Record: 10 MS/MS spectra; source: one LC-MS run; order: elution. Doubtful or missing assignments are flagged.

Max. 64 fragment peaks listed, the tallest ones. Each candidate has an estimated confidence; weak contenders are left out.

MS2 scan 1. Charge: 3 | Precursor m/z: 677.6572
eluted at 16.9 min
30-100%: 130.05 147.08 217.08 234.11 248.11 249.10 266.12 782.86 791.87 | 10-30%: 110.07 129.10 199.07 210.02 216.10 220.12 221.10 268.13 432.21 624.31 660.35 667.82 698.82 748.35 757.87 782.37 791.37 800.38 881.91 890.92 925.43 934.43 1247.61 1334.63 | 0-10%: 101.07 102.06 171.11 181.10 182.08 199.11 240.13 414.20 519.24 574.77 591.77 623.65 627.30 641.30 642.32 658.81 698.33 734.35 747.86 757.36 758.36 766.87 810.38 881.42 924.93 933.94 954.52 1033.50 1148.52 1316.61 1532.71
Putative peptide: QHPPKDSSGQHVDVSPTSQ, high
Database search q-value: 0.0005; Protein's organism: Homo sapiens; Order taken from the database: Q1-H2, P3-G9, Q10-V14, P16-T17
Peak annotations:
| m/z | ion |
|---|---|
| 147.08 | y1 |
| 234.11 | y2 |
| 432.21 | y4 |
| 519.24 | y5 |
| 266.12 | b2 |
| 934.43 | b9 |
| 800.38 | b15++ |
| 130.05 | y1-NH3 |
| 216.10 | y2-H2O |
| 217.08 | y2-NH3 |
| 414.20 | y4-H2O |
| 248.11 | b2-H2O |
| 249.10 | b2-NH3 |
| 591.77 | b11-NH3++ |
| 641.30 | b12-NH3++ |
| 698.33 | b13-H2O++ |
| 698.82 | b13-NH3++ |
| 747.86 | b14-H2O++ |
| 748.35 | b14-NH3++ |
| 791.37 | b15-H2O++ |
| 791.87 | b15-NH3++ |
| 890.92 | b17-NH3++ |
| 933.94 | b18-H2O++ |
| 101.07 | a1 |
| 171.11 | internal-PT-CO |
| 181.10 | internal-PT-H2O |
| 199.11 | internal-PT |
| 110.07 | Imm-H |

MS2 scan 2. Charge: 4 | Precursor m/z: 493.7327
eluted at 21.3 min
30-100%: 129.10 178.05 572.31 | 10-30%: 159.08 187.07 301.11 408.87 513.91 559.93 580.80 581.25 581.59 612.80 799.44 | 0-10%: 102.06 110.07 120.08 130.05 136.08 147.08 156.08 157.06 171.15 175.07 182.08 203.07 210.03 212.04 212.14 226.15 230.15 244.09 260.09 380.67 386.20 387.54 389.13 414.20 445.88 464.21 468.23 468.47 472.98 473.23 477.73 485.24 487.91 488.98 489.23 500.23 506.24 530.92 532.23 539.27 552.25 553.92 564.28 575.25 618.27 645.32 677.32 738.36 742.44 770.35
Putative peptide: TKSN[Deamidated]GEEPKMGGRM[Oxidation]ERF with an M+1 precursor, high
Protein's organism: Homo sapiens; Order taken from the database: T1-K2, S3-N4, M10-F17
Peak annotations:
| m/z | ion |
|---|---|
| 500.23 | y8++ |
| 564.28 | y9++ |
| 612.80 | y10++ |
| 408.87 | y10+++ |
| 677.32 | y11++ |
| 770.35 | y13++ |
| 513.91 | y13+++ |
| 230.15 | b2 |
| 489.23 | b5 |
| 618.27 | b6 |
| 468.23 | y8-CH4SO++ |
| 580.80 | y10-CH4SO++ |
| 645.32 | y11-CH4SO++ |
| 738.36 | y13-CH4SO++ |
| 212.14 | b2-H2O |
| 414.20 | b4-H2O |
| 477.73 | b9-H2O++ |
| 488.98 | precursor-H2O++++ |
| 260.09 | internal-SN[Deamidated]G |
| 389.13 | internal-SN[Deamidated]GE |
| 102.06 | Imm-E |
| 120.08 | Imm-F |

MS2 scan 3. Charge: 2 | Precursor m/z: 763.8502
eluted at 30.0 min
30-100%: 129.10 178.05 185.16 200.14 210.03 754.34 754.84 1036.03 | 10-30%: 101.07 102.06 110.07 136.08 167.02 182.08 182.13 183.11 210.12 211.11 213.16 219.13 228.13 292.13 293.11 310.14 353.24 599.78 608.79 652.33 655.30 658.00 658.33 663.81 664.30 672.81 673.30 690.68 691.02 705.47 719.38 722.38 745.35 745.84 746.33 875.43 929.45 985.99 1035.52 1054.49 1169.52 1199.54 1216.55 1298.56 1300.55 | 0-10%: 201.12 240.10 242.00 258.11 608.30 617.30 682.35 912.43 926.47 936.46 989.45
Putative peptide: QVEDERKMAEQY with an M+1 precursor, high
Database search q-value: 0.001; Protein's organism: Homo sapiens; Order taken from the database: Q1-V2, E5-E10
Peak annotations:
| m/z | ion |
|---|---|
| 182.08 | y1 |
| 310.14 | y2 |
| 1054.49 | y8 |
| 1169.52 | y9 |
| 1298.56 | y10 |
| 228.13 | b2 |
| 1216.55 | b10 |
| 608.79 | b10++ |
| 672.81 | b11++ |
| 292.13 | y2-H2O |
| 293.11 | y2-NH3 |
| 210.12 | b2-H2O |
| 211.11 | b2-NH3 |
| 1199.54 | b10-NH3 |
| 599.78 | b10-H2O++ |
| 663.81 | b11-H2O++ |
| 664.30 | b11-NH3++ |
| 101.07 | a1 |
| 200.14 | a2 |
| 754.34 | precursor-H2O++ |
| 754.84 | precursor-NH3++ |
| 102.06 | Imm-E |
| 136.08 | Imm-Y |
| 673.30 | b11++ isotope |

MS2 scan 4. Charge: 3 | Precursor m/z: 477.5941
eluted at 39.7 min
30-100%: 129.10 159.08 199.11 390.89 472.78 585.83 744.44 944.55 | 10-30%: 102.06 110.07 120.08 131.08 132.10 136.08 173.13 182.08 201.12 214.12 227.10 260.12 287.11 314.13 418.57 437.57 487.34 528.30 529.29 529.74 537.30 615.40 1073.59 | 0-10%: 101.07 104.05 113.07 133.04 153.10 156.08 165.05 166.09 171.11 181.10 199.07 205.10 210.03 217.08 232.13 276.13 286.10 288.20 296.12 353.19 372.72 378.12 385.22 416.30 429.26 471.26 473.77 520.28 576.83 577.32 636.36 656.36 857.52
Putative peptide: TGTPESIEQAKRL with an M+1 precursor, very high
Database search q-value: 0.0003; Protein's organism: Homo sapiens; Order taken from the database: T1-G2
Peak annotations:
| m/z | ion |
|---|---|
| 132.10 | y1 |
| 288.20 | y2 |
| 416.30 | y3 |
| 487.34 | y4 |
| 615.40 | y5 |
| 744.44 | y6 |
| 372.72 | y6++ |
| 857.52 | y7 |
| 429.26 | y7++ |
| 944.55 | y8 |
| 472.78 | y8++ |
| 1073.59 | y9 |
| 537.30 | y9++ |
| 585.83 | y10++ |
| 390.89 | y10+++ |
| 159.08 | b2 |
| 260.12 | b3 |
| 528.30 | y9-H2O++ |
| 576.83 | y10-H2O++ |
| 577.32 | y10-NH3++ |
| 131.08 | a2 |
| 232.13 | a3 |
| 471.26 | precursor-H2O+++ |
| 171.11 | internal-TP-CO |
| 173.13 | internal-SI-CO |
| 181.10 | internal-TP-H2O |
| 199.07 | internal-ES-H2O |
| 199.11 | internal-TP |
| 201.12 | internal-SI |
| 217.08 | internal-ES |
| 227.10 | internal-PE |
| 296.12 | internal-PES-H2O |
| 314.13 | internal-PES |
| 101.07 | Imm-Q |
| 102.06 | Imm-E |

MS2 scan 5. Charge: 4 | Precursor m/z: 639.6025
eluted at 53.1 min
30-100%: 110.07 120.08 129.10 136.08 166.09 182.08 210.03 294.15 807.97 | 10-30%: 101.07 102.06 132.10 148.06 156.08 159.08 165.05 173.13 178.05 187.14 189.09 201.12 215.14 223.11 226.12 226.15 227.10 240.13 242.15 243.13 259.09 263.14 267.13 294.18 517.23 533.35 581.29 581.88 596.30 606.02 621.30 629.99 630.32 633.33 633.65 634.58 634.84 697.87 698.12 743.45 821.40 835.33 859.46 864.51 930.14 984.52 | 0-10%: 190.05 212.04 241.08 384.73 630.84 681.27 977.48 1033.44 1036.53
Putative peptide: KKVKRTLPNPPPEEISTGTQSTF, high
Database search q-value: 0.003; Protein's organism: Homo sapiens; Order taken from the database: V3-N9, P11-E13, S16-S21
Peak annotations:
| m/z | ion |
|---|---|
| 166.09 | y1 |
| 267.13 | y2 |
| 129.10 | b2++ |
| 533.35 | b9++ |
| 581.88 | b10++ |
| 743.45 | b13++ |
| 807.97 | b14++ |
| 864.51 | b15++ |
| 101.07 | Imm-Q |
| 102.06 | Imm-E |
| 120.08 | Imm-F |

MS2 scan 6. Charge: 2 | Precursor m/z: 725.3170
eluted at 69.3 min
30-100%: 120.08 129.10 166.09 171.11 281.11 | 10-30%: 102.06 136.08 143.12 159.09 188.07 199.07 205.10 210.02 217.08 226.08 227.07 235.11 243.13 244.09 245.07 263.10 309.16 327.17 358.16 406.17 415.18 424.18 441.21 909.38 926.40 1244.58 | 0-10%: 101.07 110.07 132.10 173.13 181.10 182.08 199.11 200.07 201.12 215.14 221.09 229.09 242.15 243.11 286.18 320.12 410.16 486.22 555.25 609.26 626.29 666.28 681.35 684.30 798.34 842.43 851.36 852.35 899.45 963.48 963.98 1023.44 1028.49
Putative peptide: ENPTQNNAGLEDF with an M+1 precursor, very high
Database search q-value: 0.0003; Protein's organism: Homo sapiens; Order taken from the database: E1-N2, P3-N6, A8-G9
Peak annotations:
| m/z | ion |
|---|---|
| 166.09 | y1 |
| 281.11 | y2 |
| 410.16 | y3 |
| 244.09 | b2 |
| 684.30 | b6 |
| 798.34 | b7 |
| 926.40 | b9 |
| 263.10 | y2-H2O |
| 226.08 | b2-H2O |
| 227.07 | b2-NH3 |
| 424.18 | b4-H2O |
| 666.28 | b6-H2O |
| 851.36 | b8-H2O |
| 852.35 | b8-NH3 |
| 102.06 | a1 |
| 143.12 | internal-GL-CO |
| 171.11 | internal-GL |
| 181.10 | internal-PT-H2O |
| 199.11 | internal-PT |
| 215.14 | internal-LE-CO |
| 229.09 | internal-NN |
| 242.15 | internal-AGL |
| 243.11 | internal-QN |
| 243.13 | internal-LE |
| 309.16 | internal-PTQ-H2O |
| 327.17 | internal-PTQ |
| 358.16 | internal-LED |
| 415.18 | internal-GLED |
| 441.21 | internal-NPTQ |
| 555.25 | internal-PTQNN |
| 626.29 | internal-PTQNNA |
| 101.07 | Imm-Q |
| 120.08 | Imm-F |

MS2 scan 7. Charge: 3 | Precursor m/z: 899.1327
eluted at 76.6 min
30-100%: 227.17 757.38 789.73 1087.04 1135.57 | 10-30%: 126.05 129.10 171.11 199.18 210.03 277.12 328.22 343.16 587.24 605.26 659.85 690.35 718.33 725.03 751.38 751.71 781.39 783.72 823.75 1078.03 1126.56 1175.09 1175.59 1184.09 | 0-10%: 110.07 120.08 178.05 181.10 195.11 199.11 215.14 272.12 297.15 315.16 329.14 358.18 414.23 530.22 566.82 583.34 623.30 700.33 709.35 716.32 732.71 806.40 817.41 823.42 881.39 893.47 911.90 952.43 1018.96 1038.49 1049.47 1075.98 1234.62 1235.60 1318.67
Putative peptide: ILTPPPGTAGLDQDGEAGRRAREVAF with an M+1 precursor, high
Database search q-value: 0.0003; Protein's organism: Homo sapiens; Order taken from the database: P6-D12, Q13-D14, G15-E16, A17-F26
Peak annotations:
| m/z | ion |
|---|---|
| 566.82 | y10++ |
| 659.85 | y12++ |
| 781.39 | y14++ |
| 1087.04 | y21++ |
| 1135.57 | y22++ |
| 1184.09 | y23++ |
| 789.73 | y23+++ |
| 1234.62 | y24++ |
| 823.42 | y24+++ |
| 227.17 | b2 |
| 328.22 | b3 |
| 1078.03 | y21-H2O++ |
| 1126.56 | y22-H2O++ |
| 1175.09 | y23-H2O++ |
| 1175.59 | y23-NH3++ |
| 199.18 | a2 |
| 120.08 | Imm-F |
| 823.75 | y24+++ isotope |

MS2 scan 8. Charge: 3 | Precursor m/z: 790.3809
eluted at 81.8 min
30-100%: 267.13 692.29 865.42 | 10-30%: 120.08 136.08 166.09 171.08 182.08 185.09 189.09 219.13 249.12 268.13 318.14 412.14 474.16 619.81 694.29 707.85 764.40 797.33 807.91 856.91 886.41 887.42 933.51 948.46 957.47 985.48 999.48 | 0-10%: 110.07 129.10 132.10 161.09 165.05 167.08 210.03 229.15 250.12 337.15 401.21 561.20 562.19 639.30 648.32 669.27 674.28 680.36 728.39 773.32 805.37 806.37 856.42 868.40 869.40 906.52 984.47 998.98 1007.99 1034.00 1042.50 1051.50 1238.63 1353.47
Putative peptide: C[Carbamidomethyl]NHGSLQPRPPGLLSDPSTSTF with an M+1 precursor, very high
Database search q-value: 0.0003; Protein's organism: Homo sapiens; Order taken from the database: C1-H3, G4-L6, P8-L13, P17-S18
Peak annotations:
| m/z | ion |
|---|---|
| 166.09 | y1 |
| 267.13 | y2 |
| 639.30 | y6 |
| 412.14 | b3 |
| 669.27 | b6 |
| 797.33 | b7 |
| 707.85 | b13++ |
| 764.40 | b14++ |
| 807.91 | b15++ |
| 865.42 | b16++ |
| 957.47 | b18++ |
| 1007.99 | b19++ |
| 1051.50 | b20++ |
| 249.12 | y2-H2O |
| 856.42 | b16-H2O++ |
| 856.91 | b16-NH3++ |
| 948.46 | b18-H2O++ |
| 998.98 | b19-H2O++ |
| 999.48 | b19-NH3++ |
| 1042.50 | b20-H2O++ |
| 161.09 | internal-ST-CO |
| 167.08 | internal-PS-H2O |
| 171.08 | internal-ST-H2O |
| 185.09 | internal-PS |
| 189.09 | internal-ST |
| 110.07 | Imm-H |
| 120.08 | Imm-F |

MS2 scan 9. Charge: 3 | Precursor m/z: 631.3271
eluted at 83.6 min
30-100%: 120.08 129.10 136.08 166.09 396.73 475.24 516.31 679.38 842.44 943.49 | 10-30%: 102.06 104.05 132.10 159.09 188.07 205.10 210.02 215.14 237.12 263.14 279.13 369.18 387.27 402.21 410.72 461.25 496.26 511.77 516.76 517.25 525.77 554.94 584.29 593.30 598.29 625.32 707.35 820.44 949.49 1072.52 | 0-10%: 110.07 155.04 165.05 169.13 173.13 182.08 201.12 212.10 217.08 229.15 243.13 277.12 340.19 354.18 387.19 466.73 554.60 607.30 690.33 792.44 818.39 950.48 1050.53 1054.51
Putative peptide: GN[Ammonia-loss]GKRPNLETYYERVL, moderate
Peak annotations:
| m/z | ion |
|---|---|
| 132.10 | y1 |
| 387.27 | y3 |
| 516.31 | y4 |
| 679.38 | y5 |
| 340.19 | y5++ |
| 842.44 | y6 |
| 943.49 | y7 |
| 1072.52 | y8 |
| 593.30 | y9++ |
| 155.04 | b2 |
| 496.26 | b5 |
| 707.35 | b7 |
| 354.18 | b7++ |
| 820.44 | b8 |
| 410.72 | b8++ |
| 949.49 | b9 |
| 475.24 | b9++ |
| 1050.53 | b10 |
| 525.77 | b10++ |
| 607.30 | b11++ |
| 1054.51 | y8-H2O |
| 690.33 | b7-NH3 |
| 402.21 | b8-NH3++ |
| 466.73 | b9-NH3++ |
| 516.76 | b10-H2O++ |
| 517.25 | b10-NH3++ |
| 598.29 | b11-H2O++ |
| 792.44 | a8 |
| 625.32 | precursor-H2O+++ |
| 212.10 | internal-PN |
| 215.14 | internal-LE-CO |
| 243.13 | internal-LE |
| 102.06 | Imm-E |
| 136.08 | Imm-Y |

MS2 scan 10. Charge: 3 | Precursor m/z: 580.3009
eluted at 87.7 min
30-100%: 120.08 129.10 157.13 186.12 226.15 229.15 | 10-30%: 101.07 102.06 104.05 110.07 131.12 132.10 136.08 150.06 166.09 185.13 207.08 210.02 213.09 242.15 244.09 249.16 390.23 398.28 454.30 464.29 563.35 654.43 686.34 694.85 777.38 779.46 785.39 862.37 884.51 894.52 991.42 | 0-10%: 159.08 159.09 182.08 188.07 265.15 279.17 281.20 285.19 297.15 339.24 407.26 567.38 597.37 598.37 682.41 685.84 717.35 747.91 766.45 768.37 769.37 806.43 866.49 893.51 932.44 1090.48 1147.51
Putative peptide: AINDRQSFNEVGKLF with an M+1 precursor, very high
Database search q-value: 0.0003; Protein's organism: Homo sapiens; Order taken from the database: A1-I2, N3-S7, N9-E10
Peak annotations:
| m/z | ion |
|---|---|
| 166.09 | y1 |
| 279.17 | y2 |
| 407.26 | y3 |
| 464.29 | y4 |
| 563.35 | y5 |
| 806.43 | y7 |
| 777.38 | y13++ |
| 185.13 | b2 |
| 785.39 | b7 |
| 932.44 | b8 |
| 390.23 | y3-NH3 |
| 768.37 | b7-NH3 |
| 157.13 | a2 |
| 285.19 | internal-VGK |
| 398.28 | internal-VGKL |
| 101.07 | Imm-Q |
| 102.06 | Imm-E |
| 120.08 | Imm-F |
| 769.37 | b7-NH3 isotope |

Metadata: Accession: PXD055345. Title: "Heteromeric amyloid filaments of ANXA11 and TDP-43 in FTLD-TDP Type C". The origin of the sample is Homo sapiens. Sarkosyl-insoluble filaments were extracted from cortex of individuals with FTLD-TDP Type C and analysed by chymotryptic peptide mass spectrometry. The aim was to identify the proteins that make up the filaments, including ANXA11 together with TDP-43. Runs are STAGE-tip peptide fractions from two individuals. The sample: material: prefrontal cortex, sarkosyl-insoluble filament extract; clinical group: FTLD-TDP type C; extract: sarkosyl-insoluble, chymotrypsin digest; fraction: 1. Peptides were produced with chymotrypsin as the protease. The instrument in this experiment was Q Exactive Plus; ions were fragmented by HCD.